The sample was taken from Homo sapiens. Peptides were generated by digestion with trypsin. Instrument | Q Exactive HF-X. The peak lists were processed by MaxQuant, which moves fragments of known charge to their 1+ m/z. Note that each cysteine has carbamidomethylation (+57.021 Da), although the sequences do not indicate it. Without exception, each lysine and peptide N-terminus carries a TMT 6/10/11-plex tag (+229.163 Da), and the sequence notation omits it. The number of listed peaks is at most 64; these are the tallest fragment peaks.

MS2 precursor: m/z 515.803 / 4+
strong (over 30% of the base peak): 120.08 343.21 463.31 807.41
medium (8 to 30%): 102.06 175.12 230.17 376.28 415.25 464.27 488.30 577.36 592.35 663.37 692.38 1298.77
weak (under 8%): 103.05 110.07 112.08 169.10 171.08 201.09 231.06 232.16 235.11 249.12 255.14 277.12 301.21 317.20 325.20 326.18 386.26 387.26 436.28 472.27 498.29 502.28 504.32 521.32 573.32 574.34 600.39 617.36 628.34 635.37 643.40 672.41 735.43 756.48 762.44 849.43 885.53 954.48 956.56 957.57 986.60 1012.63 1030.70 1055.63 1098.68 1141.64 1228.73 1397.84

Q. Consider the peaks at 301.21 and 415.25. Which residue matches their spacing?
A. Taking the difference yields 114.04, in agreement with asparagine (N), residue mass 114.04.

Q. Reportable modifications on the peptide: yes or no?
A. No.

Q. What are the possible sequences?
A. ANTFVAELKGLDPAR
Probability: 99%

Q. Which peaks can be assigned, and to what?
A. 102.06 -> imm. E; 120.08 -> imm. F; 169.10 -> int PA; 175.12 -> y1+; 201.09 -> int AE; 230.17 -> whole tag; 249.12 -> int TF; 301.21 -> b1+; 325.20 -> y3-H2O+; 326.18 -> y3-NH3+; 343.21 -> y3+; 387.26 -> a2+; 415.25 -> b2+; 488.30 -> a3+; 498.29 -> b3-H2O+; 600.39 -> int ELK; 628.34 -> y6+; 635.37 -> a4+; 643.40 -> int KGLD; 663.37 -> b4+; 762.44 -> b5+; 1098.68 -> y8+; 1298.77 -> y10+; 1397.84 -> y11+

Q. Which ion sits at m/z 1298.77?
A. That peak, m/z 1298.77, is y10+: the last 10 residues (AELKGLDPAR), charge 1+.

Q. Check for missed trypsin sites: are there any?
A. Missed sites: 1, after K9.